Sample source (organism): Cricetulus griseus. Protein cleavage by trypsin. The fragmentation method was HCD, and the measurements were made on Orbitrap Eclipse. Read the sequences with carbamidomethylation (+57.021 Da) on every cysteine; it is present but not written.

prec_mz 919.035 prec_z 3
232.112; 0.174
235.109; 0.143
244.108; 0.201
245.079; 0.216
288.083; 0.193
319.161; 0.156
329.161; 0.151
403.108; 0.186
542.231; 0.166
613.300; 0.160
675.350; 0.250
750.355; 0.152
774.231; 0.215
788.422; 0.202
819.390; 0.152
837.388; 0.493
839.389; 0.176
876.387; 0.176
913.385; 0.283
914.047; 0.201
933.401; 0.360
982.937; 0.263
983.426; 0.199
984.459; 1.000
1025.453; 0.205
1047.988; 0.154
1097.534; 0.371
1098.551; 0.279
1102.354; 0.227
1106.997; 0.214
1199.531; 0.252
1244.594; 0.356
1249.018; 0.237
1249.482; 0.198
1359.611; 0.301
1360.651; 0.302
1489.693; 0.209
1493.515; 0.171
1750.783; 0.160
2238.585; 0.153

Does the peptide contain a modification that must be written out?
No, there is none to report.

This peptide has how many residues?
Length: 23 residues.

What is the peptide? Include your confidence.
QMGDDDEVDDFEDFIFSHFFGDK (99%)

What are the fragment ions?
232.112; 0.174 a2
235.109; 0.143 int. FS
244.108; 0.201 unassigned
245.079; 0.216 unassigned
288.083; 0.193 int. GDD
319.161; 0.156 y3
329.161; 0.151 unassigned
403.108; 0.186 int. GDDD
542.231; 0.166 unassigned
613.300; 0.160 y5
675.350; 0.250 unassigned
750.355; 0.152 y6
774.231; 0.215 b7-NH3
788.422; 0.202 unassigned
819.390; 0.152 y7-H2O
837.388; 0.493 y7
839.389; 0.176 unassigned
876.387; 0.176 unassigned
913.385; 0.283 precursor-NH3+++
914.047; 0.201 unassigned
933.401; 0.360 y15++
982.937; 0.263 y16++
983.426; 0.199 unassigned
984.459; 1.000 y8
1025.453; 0.205 unassigned
1047.988; 0.154 unassigned
1097.534; 0.371 y9
1098.551; 0.279 unassigned
1102.354; 0.227 b10-H2O
1106.997; 0.214 unassigned
1199.531; 0.252 unassigned
1244.594; 0.356 y10
1249.018; 0.237 unassigned
1249.482; 0.198 unassigned
1359.611; 0.301 y11
1360.651; 0.302 unassigned
1489.693; 0.209 unassigned
1493.515; 0.171 b13-H2O
1750.783; 0.160 y14
2238.585; 0.153 unassigned

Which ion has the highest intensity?
The peak at m/z 984.459 belongs to y8, i.e. the last 8 residues (FSHFFGDK), charge 1+.

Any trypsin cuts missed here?
Zero missed sites.

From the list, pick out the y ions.
y3, y5, y6, y7, y8, y9, y10, y11, y14, y15 and y16.

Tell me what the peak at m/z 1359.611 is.
The annotation at m/z 1359.611 is y11, which stands for the last 11 residues (DFIFSHFFGDK), charge 1+.